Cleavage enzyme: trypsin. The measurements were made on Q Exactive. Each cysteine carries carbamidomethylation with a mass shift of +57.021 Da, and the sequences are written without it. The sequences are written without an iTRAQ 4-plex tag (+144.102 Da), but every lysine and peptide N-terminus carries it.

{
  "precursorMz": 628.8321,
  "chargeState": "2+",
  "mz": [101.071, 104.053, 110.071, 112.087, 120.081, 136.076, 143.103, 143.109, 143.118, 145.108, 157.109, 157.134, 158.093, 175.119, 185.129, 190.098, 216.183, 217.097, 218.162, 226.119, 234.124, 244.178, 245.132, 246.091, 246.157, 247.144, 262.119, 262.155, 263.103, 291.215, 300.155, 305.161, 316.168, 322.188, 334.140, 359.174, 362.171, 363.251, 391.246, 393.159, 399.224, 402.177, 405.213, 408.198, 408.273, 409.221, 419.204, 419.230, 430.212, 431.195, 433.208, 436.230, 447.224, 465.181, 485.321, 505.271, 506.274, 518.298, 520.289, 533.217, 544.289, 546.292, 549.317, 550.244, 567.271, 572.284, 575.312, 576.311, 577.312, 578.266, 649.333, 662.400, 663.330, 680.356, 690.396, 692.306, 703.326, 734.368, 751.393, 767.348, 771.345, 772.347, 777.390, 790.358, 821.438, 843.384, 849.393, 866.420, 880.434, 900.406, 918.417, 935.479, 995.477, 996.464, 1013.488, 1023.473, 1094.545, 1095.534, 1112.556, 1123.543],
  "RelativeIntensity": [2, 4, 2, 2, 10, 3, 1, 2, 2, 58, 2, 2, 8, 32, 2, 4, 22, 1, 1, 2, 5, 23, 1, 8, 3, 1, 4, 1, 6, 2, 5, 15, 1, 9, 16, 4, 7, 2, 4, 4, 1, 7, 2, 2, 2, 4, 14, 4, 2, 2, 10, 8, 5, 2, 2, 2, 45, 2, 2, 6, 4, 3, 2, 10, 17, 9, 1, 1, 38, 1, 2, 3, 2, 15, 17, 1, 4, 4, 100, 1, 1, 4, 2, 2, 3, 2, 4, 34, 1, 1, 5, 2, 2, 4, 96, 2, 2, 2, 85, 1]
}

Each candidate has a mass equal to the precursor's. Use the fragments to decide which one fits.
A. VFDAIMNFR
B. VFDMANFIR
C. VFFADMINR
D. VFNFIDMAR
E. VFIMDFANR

Answer: A (VFDAIMNFR). Matched b and y ions by option: 15 for A, 8 for B, 5 for C, 6 for D and 5 for E.

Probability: 0.99
Marked peaks:
175.119 → y(1)
322.188 → y(2)
436.230 → y(3)
567.271 → y(4)
680.356 → y(5)
751.393 → y(6)
866.420 → y(7)
1013.488 → y(8)
244.178 → b(1)
391.246 → b(2)
506.274 → b(3)
577.312 → b(4)
690.396 → b(5)
821.438 → b(6)
935.479 → b(7)
157.109 → y(1)-H2O
158.093 → y(1)-NH3
305.161 → y(2)-NH3
419.204 → y(3)-NH3
550.244 → y(4)-NH3
663.330 → y(5)-NH3
734.368 → y(6)-NH3
849.393 → y(7)-NH3
995.477 → y(8)-H2O
996.464 → y(8)-NH3
216.183 → a(1)
363.251 → a(2)
549.317 → a(4)
662.400 → a(5)
157.134 → int(AI-CO)
185.129 → int(AI)
234.124 → int(NF-CO)
245.132 → int(IM)
246.091 → int(MN)
262.119 → int(NF)
263.103 → int(FD)
300.155 → int(DAI)
316.168 → int(AIM)
334.140 → int(FDA)
359.174 → int(IMN)
393.159 → int(MNF)
430.212 → int(AIMN)
431.195 → int(DAIM)
447.224 → int(FDAI)
104.053 → immonium M
112.087 → immonium R-NH3
120.081 → immonium F
145.108 → tag ion